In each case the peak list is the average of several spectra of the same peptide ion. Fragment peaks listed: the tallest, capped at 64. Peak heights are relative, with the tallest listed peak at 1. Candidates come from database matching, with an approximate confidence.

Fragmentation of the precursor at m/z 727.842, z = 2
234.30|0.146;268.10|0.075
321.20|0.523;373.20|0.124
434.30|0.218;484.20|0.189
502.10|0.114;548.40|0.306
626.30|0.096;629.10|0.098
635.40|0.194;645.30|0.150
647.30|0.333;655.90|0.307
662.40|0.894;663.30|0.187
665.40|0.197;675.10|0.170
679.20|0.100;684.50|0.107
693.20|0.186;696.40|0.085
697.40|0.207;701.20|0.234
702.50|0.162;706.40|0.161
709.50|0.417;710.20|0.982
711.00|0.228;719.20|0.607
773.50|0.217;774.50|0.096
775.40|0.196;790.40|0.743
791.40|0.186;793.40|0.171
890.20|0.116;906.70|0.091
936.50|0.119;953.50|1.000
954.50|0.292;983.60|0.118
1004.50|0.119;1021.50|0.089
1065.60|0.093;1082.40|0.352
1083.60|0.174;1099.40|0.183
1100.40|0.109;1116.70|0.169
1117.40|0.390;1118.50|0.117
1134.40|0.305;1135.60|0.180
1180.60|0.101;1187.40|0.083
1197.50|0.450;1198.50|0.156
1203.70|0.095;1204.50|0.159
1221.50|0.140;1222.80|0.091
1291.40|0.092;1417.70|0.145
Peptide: GSIDEYQNNLSSK
Confidence: 0.99
Molecular formula: C60H95N17O25; Stretches of unproven order: G1-S2, S12-K13
Peak assignments:
953.50: y8
662.40: y6
790.40: y7
719.20: prec-H2O^2
321.20: y3
1197.50: y10
1082.40: y9
647.30: b6-H2O
655.90: y11^2
548.40: y5
1134.40: b10
954.50: y8 iso1
434.30: y4
665.40: b6
775.40: b7-H2O
484.20: b5-H2O
663.30: y6 iso1
791.40: y7 iso1
1135.60: b10 iso1
1083.60: y9 iso1
793.40: b7
1204.50: b11-NH3
1198.50: y10 iso1
645.30: y6-NH3
234.30: y2
1221.50: b11
373.20: b4
936.50: y8-NH3
1004.50: b9-NH3
502.10: b5
1021.50: b9

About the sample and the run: The sample analysed here came from Schizosaccharomyces pombe. Tandem mass spectra were obtained by CID. The fragment scans are low resolution (about ±0.5 m/z).